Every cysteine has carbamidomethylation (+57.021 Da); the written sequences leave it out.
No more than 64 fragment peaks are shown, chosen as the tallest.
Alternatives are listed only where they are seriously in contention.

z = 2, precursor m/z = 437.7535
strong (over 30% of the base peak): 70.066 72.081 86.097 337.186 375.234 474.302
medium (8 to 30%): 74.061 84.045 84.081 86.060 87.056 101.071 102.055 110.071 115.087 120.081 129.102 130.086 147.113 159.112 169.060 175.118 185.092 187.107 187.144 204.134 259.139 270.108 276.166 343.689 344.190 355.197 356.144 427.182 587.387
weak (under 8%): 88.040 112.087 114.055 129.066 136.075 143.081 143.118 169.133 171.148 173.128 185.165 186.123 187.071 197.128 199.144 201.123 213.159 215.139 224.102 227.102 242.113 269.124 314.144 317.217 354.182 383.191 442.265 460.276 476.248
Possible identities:
* EGTIVVTR (99%)
Modifications: none
Calculated mass: 873.4920 Da
Precursor error: +0.5 ppm
Bonds covered: 6 of 7
From protein: mannose-1-phosphate guanylyltransferase (GMPPB, A0A671XWE4)
Residues: 135-142
Species: Sparus aurata
Neutral mass: 873.492 Da
Residues whose order the peaks leave open: E1-G2
Labelled peaks: y1 = 175.118 | y2 = 276.166 | y3 = 375.234 | y4 = 474.302 | y5 = 587.387 | b2 = 187.071 | y2-NH3 = 259.139 | b2-H2O = 169.060 | b3-H2O = 270.108 | b4-H2O = 383.191 | a1 = 102.055 | VV-CO internal = 171.148 | VT-CO internal = 173.128 | IV-CO internal = 185.165 | TI-CO internal = 187.144 | TI-H2O internal = 197.128 | VV internal = 199.144 | VT internal = 201.123 | IV internal = 213.159 | TI internal = 215.139 | immonium V = 72.081 | immonium T = 74.061 | immonium E-H2O = 84.045 | immonium L/I = 86.097 | immonium R-NH3 = 112.087

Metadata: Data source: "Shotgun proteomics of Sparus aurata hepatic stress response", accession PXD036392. Derived from Sparus aurata. Peptides were produced with trypsin as the protease. The peptides were measured on Q Exactive.